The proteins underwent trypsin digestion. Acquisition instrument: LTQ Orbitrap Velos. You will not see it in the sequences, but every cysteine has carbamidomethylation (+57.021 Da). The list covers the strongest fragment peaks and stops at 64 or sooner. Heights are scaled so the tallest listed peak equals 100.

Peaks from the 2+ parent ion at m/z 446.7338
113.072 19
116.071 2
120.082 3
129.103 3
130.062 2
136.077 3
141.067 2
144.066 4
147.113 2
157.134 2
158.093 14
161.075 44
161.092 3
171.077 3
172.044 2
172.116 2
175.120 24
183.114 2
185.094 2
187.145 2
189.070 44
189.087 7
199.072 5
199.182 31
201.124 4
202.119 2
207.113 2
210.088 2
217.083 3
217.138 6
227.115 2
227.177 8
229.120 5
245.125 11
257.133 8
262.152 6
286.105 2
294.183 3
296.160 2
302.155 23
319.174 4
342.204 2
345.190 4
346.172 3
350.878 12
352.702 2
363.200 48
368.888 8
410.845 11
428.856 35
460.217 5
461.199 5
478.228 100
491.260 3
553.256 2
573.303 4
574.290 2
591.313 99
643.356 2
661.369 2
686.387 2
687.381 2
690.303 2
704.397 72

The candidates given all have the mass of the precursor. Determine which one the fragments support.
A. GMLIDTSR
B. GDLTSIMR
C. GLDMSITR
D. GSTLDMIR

(A)

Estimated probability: 0.99
Peak labels: y1-NH3 (158.093); a2 (161.075); TS-CO internal (161.092); TS-H2O internal (171.077); y1 (175.120); b2 (189.070); TS internal (189.087); DT-H2O internal (199.072); LI-CO internal (199.182); ID-CO internal (201.124); DT internal (217.083); LI internal (227.177); ID internal (229.120); y2-NH3 (245.125); y2 (262.152); y5^2+ (296.160); b3 (302.155); LID internal (342.204); y3-H2O (345.190); y3-NH3 (346.172); y6^2+ (352.702); y3 (363.200); y4-H2O (460.217); y4-NH3 (461.199); y4 (478.228); y5-H2O (573.303); y5-NH3 (574.290); y5 (591.313); y6-H2O (686.387); y6 (704.397)